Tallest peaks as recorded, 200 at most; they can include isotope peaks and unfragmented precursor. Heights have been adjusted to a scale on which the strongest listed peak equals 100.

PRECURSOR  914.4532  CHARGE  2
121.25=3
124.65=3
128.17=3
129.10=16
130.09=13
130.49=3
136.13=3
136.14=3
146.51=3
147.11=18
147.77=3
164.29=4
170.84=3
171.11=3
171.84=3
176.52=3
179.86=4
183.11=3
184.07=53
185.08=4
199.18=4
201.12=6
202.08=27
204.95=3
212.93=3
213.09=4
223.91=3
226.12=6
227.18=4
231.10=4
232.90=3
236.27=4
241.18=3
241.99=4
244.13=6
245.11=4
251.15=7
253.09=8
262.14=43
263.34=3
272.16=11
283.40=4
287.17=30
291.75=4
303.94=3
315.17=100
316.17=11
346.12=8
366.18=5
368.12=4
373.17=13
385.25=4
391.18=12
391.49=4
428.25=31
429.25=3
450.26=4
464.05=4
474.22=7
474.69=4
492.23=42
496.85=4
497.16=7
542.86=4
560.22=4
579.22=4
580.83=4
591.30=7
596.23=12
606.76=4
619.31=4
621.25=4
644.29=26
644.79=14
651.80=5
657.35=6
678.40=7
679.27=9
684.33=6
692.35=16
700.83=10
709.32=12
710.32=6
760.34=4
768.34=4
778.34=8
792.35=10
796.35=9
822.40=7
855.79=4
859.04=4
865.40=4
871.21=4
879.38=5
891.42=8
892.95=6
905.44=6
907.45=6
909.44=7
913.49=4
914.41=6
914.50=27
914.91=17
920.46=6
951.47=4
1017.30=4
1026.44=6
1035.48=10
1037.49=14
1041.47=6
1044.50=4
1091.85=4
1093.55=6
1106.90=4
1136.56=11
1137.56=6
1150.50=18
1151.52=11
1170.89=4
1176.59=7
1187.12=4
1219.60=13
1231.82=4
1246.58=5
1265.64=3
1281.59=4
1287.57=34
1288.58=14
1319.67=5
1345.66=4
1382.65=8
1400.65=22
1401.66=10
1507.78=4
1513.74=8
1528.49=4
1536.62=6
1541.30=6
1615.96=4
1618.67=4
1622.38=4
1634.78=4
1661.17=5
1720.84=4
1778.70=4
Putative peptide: (carb)-SALILHDDEVTVTEDK (secure, 99%)
Theoretical neutral mass: 1826.8898 Da; Mass error: +1.1 ppm; Backbone bonds with an ion: 14 of 15; Protein's organism: Homo sapiens; Stretches of unproven order: S1-A2
Ion assignments: 129.10 is y1-H2O; 130.09 is y1-NH3; 147.11 is y1; 183.11 is int VT-H2O; 184.07 is b2-H2O; 185.08 is b2-H2O 13C; 199.18 is int LI-CO; 201.12 is int VT; 202.08 is b2; 213.09 is int TE-H2O; 227.18 is int LI; 231.10 is int TE; 244.13 is y2-H2O; 245.11 is y2-NH3; 251.15 is int LH; 253.09 is int HD; 262.14 is y2; 287.17 is a3; 315.17 is b3; 316.17 is b3 13C; 346.12 is int TED; 366.18 is int LHD; 368.12 is int HDD; 373.17 is y3-H2O; 391.18 is y3; 428.25 is b4; 429.25 is b4 13C; 474.22 is y4-H2O; 492.23 is y4; 497.16 is int HDDE; 591.30 is y5; 619.31 is b11++; 644.29 is y11++; 644.79 is y11++ 13C; 678.40 is b6; 692.35 is y6; 700.83 is y12++; 905.44 is precursor-H2O++; 920.46 is y8; 1035.48 is y9; 1037.49 is b9; 1136.56 is b10; 1137.56 is b10 13C; 1150.50 is y10; 1151.52 is y10 13C; 1219.60 is b11-H2O; 1287.57 is y11; 1288.58 is y11 13C; 1382.65 is y12-H2O; 1400.65 is y12; 1401.66 is y12 13C; 1513.74 is y13

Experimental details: Sample: Homo sapiens. Sample details: clinical group: histologically normal; time: adult; material: esophagus; extract: basic reversed-phase peptide fractionation; method: basic reversed-phase fractionation, LTQ Orbitrap Elite; fraction: 23. Precursor fragmentation: HCD.